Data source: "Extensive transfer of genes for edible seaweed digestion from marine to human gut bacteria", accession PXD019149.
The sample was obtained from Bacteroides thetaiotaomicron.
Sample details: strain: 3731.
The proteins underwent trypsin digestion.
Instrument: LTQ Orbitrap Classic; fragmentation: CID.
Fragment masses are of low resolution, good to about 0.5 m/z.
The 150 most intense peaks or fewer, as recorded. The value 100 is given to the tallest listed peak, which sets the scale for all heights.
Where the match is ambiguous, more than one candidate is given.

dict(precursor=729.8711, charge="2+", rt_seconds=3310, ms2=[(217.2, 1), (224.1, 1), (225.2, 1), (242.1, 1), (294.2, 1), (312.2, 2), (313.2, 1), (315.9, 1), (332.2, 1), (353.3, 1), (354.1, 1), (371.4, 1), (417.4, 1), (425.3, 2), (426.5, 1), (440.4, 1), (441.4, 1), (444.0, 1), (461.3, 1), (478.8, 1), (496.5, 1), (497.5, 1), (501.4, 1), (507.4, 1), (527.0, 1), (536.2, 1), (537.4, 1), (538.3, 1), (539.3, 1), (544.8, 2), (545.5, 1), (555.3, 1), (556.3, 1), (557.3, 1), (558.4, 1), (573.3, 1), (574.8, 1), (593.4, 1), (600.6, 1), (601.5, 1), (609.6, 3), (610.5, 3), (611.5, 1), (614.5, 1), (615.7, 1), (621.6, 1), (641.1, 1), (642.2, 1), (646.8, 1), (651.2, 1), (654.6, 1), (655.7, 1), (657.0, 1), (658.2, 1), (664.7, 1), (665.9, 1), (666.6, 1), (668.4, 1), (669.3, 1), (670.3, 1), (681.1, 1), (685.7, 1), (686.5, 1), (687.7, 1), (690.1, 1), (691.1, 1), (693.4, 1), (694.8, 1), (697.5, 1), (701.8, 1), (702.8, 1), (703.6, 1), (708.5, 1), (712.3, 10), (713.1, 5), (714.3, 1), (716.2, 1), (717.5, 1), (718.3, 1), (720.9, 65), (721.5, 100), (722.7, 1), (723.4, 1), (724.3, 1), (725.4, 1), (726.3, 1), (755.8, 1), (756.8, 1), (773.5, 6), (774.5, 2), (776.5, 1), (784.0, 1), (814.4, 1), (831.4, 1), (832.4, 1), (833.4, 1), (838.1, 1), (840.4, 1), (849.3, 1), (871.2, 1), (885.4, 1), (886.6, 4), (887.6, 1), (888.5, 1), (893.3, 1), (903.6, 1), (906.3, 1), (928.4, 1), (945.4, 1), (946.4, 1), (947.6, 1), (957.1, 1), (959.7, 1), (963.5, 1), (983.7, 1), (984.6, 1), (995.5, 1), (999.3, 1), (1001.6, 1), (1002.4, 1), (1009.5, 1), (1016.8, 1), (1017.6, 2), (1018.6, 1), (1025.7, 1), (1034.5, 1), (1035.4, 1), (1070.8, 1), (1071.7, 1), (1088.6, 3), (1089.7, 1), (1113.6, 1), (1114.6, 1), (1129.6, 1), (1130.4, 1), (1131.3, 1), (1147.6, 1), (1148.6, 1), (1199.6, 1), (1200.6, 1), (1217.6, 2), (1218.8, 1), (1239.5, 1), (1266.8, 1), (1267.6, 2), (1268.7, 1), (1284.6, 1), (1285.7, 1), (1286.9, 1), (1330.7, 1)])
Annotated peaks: 312.2 -> y_2 +HR | 425.3 -> y_3 +I | 773.5 -> y_6 +YNA | 886.6 -> y_7 +I | 1088.6 -> y_9 +SD | 1217.6 -> y_10 +E | 609.6 -> y_10 2+ | 1017.6 -> b_9-NH3 | 720.9 -> precursor-H2O 2+ | 426.5 -> y_3 M+1 | 774.5 -> y_6 M+1 | 887.6 -> y_7 M+1 | 1018.6 -> b_9-NH3 M+1 | 1089.7 -> y_9 M+1 | 1218.8 -> y_10 M+1
Rank 1: QLESDIYNAIHR (high)
Modifications: none
Calculated monoisotopic mass: 1457.7263 Da
Explained intensity: 37%
Bonds covered: 6 of 11
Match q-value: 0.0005
Observed mass: 1457.728 Da
Residues the ladder does not order: Q1-L2, S4-D5, Y7-A9, H11-R12